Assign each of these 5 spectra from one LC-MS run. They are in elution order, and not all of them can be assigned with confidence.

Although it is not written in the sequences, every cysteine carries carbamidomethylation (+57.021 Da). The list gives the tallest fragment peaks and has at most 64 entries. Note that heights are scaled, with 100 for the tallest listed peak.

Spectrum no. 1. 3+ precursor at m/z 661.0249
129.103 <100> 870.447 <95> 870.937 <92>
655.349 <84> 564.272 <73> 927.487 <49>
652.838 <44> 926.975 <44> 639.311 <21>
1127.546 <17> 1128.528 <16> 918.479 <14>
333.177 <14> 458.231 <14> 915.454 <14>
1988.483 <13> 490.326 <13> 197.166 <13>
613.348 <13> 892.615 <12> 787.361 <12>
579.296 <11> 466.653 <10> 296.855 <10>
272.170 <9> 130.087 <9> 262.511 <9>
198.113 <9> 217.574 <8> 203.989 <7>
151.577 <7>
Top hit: KLALKYHPDKNPNEGEK (90%)
Precursor mass error: +5.0 ppm
Matched intensity: 57%
Source protein: DnaJ homolog subfamily A member 1 (DNAJA1, P31689)
Taxon: Homo sapiens
Order not fixed by the main ion series: A3-H7, P8-D9, N11-E14, G15-K17
Peak labels: 129.103 = y1-H2O, 870.447 = y15(2+), 655.349 = parent-NH3(3+), 564.272 = y10(2+), 926.975 = y16(2+), 1127.546 = y10, 918.479 = y16-NH3(2+), 333.177 = y3, 458.231 = y8(2+), 915.454 = y8, 787.361 = y7, 130.087 = y1-NH3

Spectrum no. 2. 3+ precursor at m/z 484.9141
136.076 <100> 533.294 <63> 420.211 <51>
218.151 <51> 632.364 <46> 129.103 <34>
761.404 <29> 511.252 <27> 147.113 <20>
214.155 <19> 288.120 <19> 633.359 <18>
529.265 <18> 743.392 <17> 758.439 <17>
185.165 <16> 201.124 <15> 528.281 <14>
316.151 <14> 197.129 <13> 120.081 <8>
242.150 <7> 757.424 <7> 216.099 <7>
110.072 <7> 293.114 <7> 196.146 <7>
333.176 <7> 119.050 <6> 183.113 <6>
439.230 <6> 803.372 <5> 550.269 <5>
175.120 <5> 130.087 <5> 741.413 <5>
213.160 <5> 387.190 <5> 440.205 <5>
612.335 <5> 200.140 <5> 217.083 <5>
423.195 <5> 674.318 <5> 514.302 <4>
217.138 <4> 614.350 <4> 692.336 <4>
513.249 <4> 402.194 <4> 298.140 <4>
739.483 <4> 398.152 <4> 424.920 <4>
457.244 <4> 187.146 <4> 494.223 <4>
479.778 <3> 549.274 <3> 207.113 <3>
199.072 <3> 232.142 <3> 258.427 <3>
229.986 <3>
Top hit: QISQ(deam)AYEVLSDAK (70%) / Q(deam)ISQAYEVLSDAK (15%) / QISQAYEVLSDAK as its M+1 isotope (10%)
Source protein: DnaJ homolog subfamily A member 1 (DNAJA1, P31689)
Taxon: Homo sapiens
Peak labels (best match): 136.076 = Imm-Y, 533.294 = y5, 420.211 = y4, 218.151 = y2, 632.364 = y6, 129.103 = y1-H2O, 761.404 = y7, 511.252 = b5-H2O, 147.113 = y1, 214.155 = a2, 288.120 = internal-SQ(deam)A, 529.265 = b5, 743.392 = y7-H2O, 185.165 = internal-VL-CO, 201.124 = y2-NH3, 316.151 = y3-NH3, 242.150 = b2, 293.114 = internal-YE, 333.176 = y3, 130.087 = y1-NH3, 213.160 = internal-VL, 387.190 = internal-LSDA, 200.140 = y2-H2O, 217.083 = internal-SQ(deam), 674.318 = b6-H2O, 614.350 = y6-H2O, 692.336 = b6, 402.194 = y4-H2O, 199.072 = internal-SQ(deam)-H2O

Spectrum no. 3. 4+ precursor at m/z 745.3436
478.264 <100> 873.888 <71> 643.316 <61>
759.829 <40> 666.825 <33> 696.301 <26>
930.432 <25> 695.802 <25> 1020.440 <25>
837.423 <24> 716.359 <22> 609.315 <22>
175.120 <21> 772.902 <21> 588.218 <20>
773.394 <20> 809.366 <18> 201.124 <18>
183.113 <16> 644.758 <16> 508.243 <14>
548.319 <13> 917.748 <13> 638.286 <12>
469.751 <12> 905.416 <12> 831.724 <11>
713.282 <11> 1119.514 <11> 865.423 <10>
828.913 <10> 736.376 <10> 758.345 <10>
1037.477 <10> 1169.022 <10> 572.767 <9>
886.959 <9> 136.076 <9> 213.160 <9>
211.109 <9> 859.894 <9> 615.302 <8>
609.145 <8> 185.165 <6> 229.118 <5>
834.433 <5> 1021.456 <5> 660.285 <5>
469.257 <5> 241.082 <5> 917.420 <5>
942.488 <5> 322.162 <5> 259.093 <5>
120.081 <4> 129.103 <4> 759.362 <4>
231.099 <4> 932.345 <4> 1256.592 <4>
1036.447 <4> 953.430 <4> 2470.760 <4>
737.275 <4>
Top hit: EVEETDEMDQVELVDFDPNQERRR (90%)
Precursor mass error: +3.1 ppm
Matched intensity: 35%
Source protein: DnaJ homolog subfamily A member 1 (DNAJA1, P31689)
Taxon: Homo sapiens
Order not fixed by the main ion series: E1-V2, E3-D6, E7-Q10, F16-D17, P18-R23
Peak labels: 478.264 = y7(2+), 666.825 = y10(2+), 837.423 = y13(2+), 716.359 = y11(2+), 609.315 = y9(2+), 175.120 = y1, 772.902 = y12(2+), 201.124 = a2, 917.748 = y22(3+) iso1, 469.751 = y7-NH3(2+), 828.913 = y13-NH3(2+), 886.959 = y14(2+), 211.109 = b2-H2O, 229.118 = b2, 469.257 = y7-H2O(2+), 917.420 = y22(3+), 120.081 = Imm-F, 759.362 = y18(3+)

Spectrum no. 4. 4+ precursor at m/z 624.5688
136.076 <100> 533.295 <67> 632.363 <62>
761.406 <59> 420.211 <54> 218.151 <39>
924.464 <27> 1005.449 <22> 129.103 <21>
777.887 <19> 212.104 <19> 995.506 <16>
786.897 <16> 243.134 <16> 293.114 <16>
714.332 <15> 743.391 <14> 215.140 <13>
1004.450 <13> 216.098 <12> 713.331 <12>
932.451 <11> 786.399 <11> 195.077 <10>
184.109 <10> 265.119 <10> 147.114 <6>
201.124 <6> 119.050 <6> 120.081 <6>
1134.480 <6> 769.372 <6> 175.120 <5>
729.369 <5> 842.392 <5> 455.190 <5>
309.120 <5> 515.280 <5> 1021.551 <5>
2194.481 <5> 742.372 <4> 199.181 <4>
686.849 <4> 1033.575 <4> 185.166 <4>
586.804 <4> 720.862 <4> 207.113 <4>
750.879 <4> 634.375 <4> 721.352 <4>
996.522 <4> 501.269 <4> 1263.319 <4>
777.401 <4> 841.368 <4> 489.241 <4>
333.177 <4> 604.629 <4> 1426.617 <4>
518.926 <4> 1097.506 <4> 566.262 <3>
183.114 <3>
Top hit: NPNEGEKFKQISQAYEVLSDAK (99%)
Precursor mass error: +4.8 ppm
Matched intensity: 76%
Source protein: DnaJ homolog subfamily A member 1 (DNAJA1, P31689)
Taxon: Homo sapiens
Order not fixed by the main ion series: N1-P2, N3-E4, G5-S12
Peak labels: 136.076 = Imm-Y, 533.295 = y5, 632.363 = y6, 761.406 = y7, 420.211 = y4, 218.151 = y2, 924.464 = y8, 129.103 = y1-H2O, 777.887 = b14-NH3(2+), 212.104 = b2, 995.506 = y9, 786.897 = b14(2+) iso1, 293.114 = internal-YE, 743.391 = y7-H2O, 216.098 = internal-SQ, 932.451 = b16(2+), 786.399 = b14(2+), 195.077 = b2-NH3, 184.109 = a2, 265.119 = internal-YE-CO, 147.114 = y1, 201.124 = y2-NH3, 120.081 = Imm-F, 455.190 = b4, 309.120 = b3-NH3, 515.280 = y5-H2O, 742.372 = b13-NH3(2+), 686.849 = b12(2+), 750.879 = b13(2+), 333.177 = y3

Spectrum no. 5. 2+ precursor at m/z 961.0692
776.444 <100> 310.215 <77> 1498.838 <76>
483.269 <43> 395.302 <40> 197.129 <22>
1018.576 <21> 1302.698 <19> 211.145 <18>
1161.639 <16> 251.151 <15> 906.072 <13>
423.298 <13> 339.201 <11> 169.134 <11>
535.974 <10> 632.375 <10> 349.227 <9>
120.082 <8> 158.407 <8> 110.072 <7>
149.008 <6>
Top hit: LPVLPVAAAAELPPVPGGPR (90%)
Precursor mass error: +2.2 ppm
Matched intensity: 78%
Source protein: Endonuclease G, mitochondrial (ENDOG, Q14249)
Taxon: Homo sapiens
Order not fixed by the main ion series: L1-P2, P5-A10, E11-L12, P13-V15, P16-R20
Peak labels: 776.444 = y8, 310.215 = b3, 1498.838 = y16, 483.269 = y5, 395.302 = a4, 197.129 = internal-PV, 1018.576 = y10, 211.145 = b2, 423.298 = b4, 339.201 = internal-PVAA, 169.134 = internal-PV-CO

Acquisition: The sample is from Homo sapiens. Protein cleavage by trypsin. Fragmentation method: HCD.